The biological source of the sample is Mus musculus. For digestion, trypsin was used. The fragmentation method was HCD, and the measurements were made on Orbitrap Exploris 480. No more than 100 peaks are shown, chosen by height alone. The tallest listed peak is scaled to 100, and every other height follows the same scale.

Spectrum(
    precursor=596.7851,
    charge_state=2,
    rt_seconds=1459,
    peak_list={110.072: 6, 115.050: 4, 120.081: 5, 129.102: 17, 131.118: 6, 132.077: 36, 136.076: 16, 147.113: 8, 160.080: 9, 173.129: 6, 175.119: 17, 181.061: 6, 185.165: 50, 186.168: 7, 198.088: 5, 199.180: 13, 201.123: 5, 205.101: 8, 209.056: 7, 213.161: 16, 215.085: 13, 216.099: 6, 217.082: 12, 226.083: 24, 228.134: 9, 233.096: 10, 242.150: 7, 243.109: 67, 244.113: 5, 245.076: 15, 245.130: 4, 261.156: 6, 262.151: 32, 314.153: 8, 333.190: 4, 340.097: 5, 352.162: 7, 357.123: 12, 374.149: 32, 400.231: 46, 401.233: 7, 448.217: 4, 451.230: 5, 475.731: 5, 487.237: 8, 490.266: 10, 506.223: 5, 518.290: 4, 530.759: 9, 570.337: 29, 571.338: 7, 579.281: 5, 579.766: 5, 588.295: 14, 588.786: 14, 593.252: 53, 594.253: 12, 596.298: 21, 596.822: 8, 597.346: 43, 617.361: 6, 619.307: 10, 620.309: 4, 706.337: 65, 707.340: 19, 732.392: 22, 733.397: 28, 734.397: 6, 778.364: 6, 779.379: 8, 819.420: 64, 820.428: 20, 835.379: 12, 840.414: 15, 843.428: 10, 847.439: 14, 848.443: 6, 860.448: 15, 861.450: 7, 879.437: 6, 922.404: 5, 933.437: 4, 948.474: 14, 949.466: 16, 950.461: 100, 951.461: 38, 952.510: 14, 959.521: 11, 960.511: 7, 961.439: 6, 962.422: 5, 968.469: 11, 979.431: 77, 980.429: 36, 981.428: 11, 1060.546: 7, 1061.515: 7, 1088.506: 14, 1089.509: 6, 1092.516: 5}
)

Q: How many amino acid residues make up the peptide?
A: 10 residues.

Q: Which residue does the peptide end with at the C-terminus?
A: Arginine (R).

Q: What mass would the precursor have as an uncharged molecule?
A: In daltons, 1191.556, from (m/z − 1.00728) × 2.

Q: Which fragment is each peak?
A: y1 at 175.119, y2 at 262.151, y4 at 506.223, y5 at 593.252, y6 at 706.337, y7 at 819.420, y8 at 950.461, y8²⁺ at 475.731, b2 at 243.109, b3 at 374.149, b4 at 487.237, y8-NH3 at 933.437, y9-H2O²⁺ at 530.759, b2-NH3 at 226.083, b3-NH3 at 357.123, b2+i at 244.113, y5+i at 594.253, y6+i at 707.340, y7+i at 820.428, y8+i at 951.461

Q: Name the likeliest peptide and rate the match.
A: NQMLISEDSR
Posterior probability: 0.99
Other candidates: -
Another precursor seems to contribute: MTVQLETQNK, charge 2, m/z 596.31; its peaks: y1 at 147.113, b2 at 233.096, y2 at 261.156, y4 at 490.266, y5 at 619.307, y6 at 732.392, y7 at 860.448, y8 at 959.521